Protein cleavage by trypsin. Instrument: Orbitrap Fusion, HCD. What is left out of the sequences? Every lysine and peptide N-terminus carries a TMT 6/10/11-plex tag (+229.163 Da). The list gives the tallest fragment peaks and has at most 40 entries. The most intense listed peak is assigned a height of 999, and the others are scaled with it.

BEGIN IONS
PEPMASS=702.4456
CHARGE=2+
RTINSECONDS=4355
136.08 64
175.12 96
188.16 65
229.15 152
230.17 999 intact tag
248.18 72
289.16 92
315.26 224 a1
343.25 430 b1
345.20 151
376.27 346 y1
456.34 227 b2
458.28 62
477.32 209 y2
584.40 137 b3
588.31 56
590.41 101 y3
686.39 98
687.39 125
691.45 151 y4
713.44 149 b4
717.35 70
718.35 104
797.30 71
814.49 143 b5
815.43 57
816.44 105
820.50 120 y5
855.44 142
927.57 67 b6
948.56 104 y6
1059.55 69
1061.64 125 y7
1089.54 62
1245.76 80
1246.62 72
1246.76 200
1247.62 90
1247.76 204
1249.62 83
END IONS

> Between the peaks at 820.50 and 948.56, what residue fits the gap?
Gap 128.06: glutamine (Q), residue mass 128.06.

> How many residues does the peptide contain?
Residues: 8.

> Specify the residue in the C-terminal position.
Residue: lysine (K).

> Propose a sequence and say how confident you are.
LLQETITK [99%]